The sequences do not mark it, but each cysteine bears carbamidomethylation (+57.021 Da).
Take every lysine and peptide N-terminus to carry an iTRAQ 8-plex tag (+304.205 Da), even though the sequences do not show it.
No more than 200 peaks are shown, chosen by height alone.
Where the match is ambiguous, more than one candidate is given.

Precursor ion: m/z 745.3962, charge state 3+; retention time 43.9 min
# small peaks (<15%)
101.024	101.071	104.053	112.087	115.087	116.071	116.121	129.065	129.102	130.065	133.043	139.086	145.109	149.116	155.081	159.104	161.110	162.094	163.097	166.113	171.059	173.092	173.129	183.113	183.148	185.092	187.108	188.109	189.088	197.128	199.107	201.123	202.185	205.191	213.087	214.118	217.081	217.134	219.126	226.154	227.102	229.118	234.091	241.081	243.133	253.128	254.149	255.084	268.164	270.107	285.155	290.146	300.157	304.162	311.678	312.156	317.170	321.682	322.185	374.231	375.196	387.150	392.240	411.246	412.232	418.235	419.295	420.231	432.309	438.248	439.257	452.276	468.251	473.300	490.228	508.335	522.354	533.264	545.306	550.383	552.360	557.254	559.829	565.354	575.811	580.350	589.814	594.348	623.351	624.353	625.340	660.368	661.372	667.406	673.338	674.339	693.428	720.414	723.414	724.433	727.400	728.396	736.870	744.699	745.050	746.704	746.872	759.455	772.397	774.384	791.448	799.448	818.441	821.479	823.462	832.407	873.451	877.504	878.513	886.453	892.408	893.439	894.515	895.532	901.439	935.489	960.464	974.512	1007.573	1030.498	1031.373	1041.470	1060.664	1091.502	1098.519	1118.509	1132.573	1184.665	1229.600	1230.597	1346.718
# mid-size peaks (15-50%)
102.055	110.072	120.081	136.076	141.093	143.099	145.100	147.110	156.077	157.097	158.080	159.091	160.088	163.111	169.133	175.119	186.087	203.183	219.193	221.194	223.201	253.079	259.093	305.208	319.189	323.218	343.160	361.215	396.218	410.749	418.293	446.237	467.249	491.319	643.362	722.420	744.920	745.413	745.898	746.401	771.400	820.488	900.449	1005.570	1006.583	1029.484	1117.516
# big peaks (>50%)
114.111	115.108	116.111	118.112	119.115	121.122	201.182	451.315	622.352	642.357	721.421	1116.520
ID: SVMVVGQLSEEEPVAAER
Estimated confidence: 99%
Chemical formula: C88[13C]7H160N25[15N]O33S
Explained intensity: 40%
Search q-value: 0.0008
Protein match: Uncharacterized protein (C7M84_012126, A0A423SZL6)
Position in protein: 209-226
Neutral mass: 2233.167 Da
Residues whose order the peaks leave open: none
Explained peaks: 114.11 is tag reporter; 115.11 is tag reporter; 116.11 is tag reporter; 721.42 is b4; 642.36 is y6; 121.12 is tag reporter; 622.35 is b3; 118.11 is tag reporter; 1116.52 is y10; 119.12 is tag reporter; 175.12 is y1; 820.49 is b5; 1005.57 is b7; 900.45 is y8; 771.40 is y7; 1117.52 is y10 iso1; 722.42 is b4 iso1; 491.32 is b2; 643.36 is y6 iso1; 1029.48 is y9; 446.24 is y4; 102.06 is immonium E; 623.35 is b3 iso1; 285.16 is internal-VGQ; 877.50 is b6; 104.05 is immonium M; 101.07 is immonium Q; 1229.60 is y11; 304.16 is y2; 772.40 is y7 iso1; 392.24 is b1; 321.68 is y6^2; 624.35 is b3 iso2; 473.30 is b2-H2O; 693.43 is a4; 1230.60 is y11 iso1; 878.51 is b6 iso1; 375.20 is y3; 268.16 is internal-PVA; 322.19 is y6^2 iso1; 1098.52 is y10-H2O; 545.31 is y5; 112.09 is immonium R-NH3; 116.12 is tag reporter

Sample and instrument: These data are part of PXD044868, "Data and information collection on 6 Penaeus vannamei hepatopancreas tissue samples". Sample: Penaeus vannamei. Experimental condition: material: hepatopancreas; treatment: white spot syndrome virus infection; time: 12 h post infection. Proteins were subjected to digestion with trypsin. Mass spectrometer used: Q Exactive HF.